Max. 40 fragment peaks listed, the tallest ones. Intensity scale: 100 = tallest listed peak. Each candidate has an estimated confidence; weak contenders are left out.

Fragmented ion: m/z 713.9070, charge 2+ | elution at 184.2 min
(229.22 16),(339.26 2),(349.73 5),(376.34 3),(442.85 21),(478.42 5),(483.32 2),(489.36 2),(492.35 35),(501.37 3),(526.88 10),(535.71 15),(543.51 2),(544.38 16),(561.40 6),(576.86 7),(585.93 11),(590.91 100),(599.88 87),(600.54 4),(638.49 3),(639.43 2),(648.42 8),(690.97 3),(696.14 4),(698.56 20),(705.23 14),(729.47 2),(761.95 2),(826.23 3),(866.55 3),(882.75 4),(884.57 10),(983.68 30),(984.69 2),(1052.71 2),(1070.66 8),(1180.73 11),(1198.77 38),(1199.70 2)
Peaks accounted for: {"229.22": "y2", "729.47": "y6", "561.40": "b3", "698.56": "b4", "884.57": "b5", "442.85": "b5^2", "983.68": "b6", "492.35": "b6^2", "1070.66": "b7", "1198.77": "b8", "599.88": "b8^2", "648.42": "b9^2", "339.26": "y3-18", "544.38": "b3-17", "1052.71": "b7-18", "526.88": "b7-18^2", "1180.73": "b8-18", "590.91": "b8-18^2", "705.23": "precursor-18^2", "984.69": "b6+i", "1199.70": "b8+i"}
Assignment: (tmt)-AFIHWVSQPL (prob. 99%)
Calculated mass: 1425.7972 Da; Matched intensity: 84%; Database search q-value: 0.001; Termini: one end was not made by the enzyme; Order not shown by the fragments: A1-I3

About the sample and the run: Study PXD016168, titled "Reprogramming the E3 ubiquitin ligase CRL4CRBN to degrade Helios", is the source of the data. The sample originates from Homo sapiens. Sample details: run type: fraction series; strain: Jurkat; material: cells; health: T-cell acute lymphoblastic leukemia cell line; time: 4 hours; tmt channels: vehicle (DMSO) x3, ALV1 1 µM, ALV2 1 µM; fraction: 14. The peptides result from digestion with trypsin. Instrument = Orbitrap Fusion Lumos; fragmentation = CID. Low-resolution MS/MS; allow 0.5 m/z on fragment masses.